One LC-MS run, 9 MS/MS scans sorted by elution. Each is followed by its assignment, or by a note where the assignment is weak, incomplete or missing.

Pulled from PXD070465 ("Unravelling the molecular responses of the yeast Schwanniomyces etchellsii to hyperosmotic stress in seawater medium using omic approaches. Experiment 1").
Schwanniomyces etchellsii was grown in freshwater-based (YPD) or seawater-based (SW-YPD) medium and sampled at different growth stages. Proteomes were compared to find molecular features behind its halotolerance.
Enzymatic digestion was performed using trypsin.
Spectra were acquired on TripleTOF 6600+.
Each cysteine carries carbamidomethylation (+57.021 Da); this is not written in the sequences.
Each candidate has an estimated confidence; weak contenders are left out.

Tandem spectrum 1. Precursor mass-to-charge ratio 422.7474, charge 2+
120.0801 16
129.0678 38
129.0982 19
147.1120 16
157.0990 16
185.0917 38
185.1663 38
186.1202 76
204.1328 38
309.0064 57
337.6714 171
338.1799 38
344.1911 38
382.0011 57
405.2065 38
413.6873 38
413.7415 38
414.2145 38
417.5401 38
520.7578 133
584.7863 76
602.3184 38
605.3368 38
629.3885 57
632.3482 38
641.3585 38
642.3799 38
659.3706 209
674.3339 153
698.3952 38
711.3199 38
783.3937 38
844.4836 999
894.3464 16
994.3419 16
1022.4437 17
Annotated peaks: y1 at 147.11, b2 at 186.12, y2 at 204.13, b4 at 344.19, p-H2O(2+) at 413.74, b7 at 641.36, y7 at 659.37, p at 844.48
ID: GKGTPSLGK (60%)

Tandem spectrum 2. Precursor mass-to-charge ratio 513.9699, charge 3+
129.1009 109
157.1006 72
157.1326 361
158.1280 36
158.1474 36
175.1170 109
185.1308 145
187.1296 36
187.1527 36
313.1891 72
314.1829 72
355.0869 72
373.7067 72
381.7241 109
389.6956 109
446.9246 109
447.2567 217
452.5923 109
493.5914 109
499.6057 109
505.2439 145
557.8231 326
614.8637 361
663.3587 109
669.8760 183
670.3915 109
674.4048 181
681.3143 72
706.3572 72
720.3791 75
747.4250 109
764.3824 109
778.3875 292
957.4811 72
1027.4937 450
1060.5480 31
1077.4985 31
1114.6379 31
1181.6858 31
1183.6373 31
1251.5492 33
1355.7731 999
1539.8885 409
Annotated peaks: a2 at 157.13, y1 at 175.12, b2 at 185.13, b3 at 313.19, y9(2+) at 557.82, y11-NH3(2+) at 669.88, b12-H2O(2+) at 674.40, y9 at 1114.64, y11 at 1355.77
ID: AIQLQEADKVIRR (25%)

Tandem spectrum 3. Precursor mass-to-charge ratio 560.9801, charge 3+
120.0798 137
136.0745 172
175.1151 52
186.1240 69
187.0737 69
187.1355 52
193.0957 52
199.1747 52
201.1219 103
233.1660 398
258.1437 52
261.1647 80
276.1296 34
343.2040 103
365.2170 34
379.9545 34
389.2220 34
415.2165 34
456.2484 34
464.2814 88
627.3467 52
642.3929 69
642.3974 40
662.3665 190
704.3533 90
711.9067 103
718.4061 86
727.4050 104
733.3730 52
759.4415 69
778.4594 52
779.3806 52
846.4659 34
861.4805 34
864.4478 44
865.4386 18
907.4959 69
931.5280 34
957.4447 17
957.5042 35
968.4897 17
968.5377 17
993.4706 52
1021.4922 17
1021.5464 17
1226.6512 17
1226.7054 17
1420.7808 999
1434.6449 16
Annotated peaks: immonium F at 120.08, a2 at 233.17, y2-H2O at 258.14, b2 at 261.16, int(IPPG) at 365.22, y5 at 642.39, y12(2+) at 662.37, y8 at 957.50, b10-H2O at 1021.55, y13 at 1420.78
ID: FIPPGLVEGEPIREK (30%)

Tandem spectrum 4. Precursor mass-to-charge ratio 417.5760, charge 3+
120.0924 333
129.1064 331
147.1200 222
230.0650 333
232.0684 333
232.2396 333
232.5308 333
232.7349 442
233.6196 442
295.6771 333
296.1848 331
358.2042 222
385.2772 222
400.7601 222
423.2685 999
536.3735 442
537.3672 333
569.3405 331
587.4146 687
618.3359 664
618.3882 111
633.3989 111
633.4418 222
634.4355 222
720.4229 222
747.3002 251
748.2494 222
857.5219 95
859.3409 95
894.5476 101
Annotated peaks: y3 at 423.27, b5 at 618.34, y5 at 633.40
ID: LDKNFPIYLK (35%)

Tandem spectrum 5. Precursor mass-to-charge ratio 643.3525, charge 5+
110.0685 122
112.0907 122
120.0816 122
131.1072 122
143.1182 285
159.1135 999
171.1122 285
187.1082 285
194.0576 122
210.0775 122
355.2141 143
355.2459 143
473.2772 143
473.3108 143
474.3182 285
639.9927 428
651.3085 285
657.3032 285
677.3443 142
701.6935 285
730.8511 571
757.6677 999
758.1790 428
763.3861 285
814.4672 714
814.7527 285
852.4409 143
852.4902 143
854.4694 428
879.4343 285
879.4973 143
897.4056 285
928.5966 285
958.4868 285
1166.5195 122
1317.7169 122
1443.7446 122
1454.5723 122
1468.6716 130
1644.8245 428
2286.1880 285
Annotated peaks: immonium H at 110.07, a2 at 159.11, b2 at 187.11, y4 at 473.31, y8 at 814.47, b16(2+) at 854.47, b21 at 2286.19
ID: SVEIGRGEVRPGVLEEEHQLAINGGILNVK (30%)

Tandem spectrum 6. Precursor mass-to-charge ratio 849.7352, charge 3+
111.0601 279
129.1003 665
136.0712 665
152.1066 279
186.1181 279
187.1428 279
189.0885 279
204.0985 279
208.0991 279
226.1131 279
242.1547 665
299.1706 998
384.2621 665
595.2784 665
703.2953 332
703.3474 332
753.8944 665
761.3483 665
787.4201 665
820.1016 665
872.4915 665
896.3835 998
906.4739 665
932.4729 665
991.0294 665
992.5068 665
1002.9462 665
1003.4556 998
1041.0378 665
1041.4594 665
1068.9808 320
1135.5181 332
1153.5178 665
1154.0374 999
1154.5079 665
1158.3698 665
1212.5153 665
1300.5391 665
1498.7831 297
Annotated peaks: y1-H2O at 129.10, b2 at 242.15, b3 at 299.17, y18(2+) at 1002.95, y18(2+) iso1 at 1003.46, y21(2+) at 1153.52, y10 at 1212.52
ID: LQGLMTIGSFEASTSDEENKDFK (60%)

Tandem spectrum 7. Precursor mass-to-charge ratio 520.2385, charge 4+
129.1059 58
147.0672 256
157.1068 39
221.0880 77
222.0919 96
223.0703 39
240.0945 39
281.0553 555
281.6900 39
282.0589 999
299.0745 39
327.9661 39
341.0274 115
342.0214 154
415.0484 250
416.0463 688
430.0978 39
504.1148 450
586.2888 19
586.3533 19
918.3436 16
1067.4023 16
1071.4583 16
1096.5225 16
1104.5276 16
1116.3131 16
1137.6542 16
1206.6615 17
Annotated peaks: none made
ID: no peptide assigned

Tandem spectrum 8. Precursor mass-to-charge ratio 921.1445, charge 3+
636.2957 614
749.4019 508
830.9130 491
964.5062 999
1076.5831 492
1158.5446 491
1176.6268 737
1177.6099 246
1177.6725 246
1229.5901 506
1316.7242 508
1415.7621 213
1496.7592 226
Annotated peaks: y5 at 636.30, b10 at 1158.54, y10 at 1176.63, b11 at 1229.59, y13-H2O at 1415.76, b14-H2O at 1496.76
ID: IIDKLDDEDTAVVSATINVICEISK (60%)

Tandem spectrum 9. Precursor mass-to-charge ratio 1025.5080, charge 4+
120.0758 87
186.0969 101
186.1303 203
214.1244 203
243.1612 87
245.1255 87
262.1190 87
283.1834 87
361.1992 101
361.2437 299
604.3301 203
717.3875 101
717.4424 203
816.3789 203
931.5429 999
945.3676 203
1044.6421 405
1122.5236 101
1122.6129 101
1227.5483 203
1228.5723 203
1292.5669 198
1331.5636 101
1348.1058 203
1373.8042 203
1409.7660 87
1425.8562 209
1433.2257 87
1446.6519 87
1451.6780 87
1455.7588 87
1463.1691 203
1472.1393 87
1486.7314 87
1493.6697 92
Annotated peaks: y3 at 361.24, y5 at 604.33, y8 at 931.54, y9 at 1044.64, b25-NH3(2+) at 1463.17
ID: NVFPQFAEQDHGFYKQQDAEEAFSQLLTILDQTLK (60%)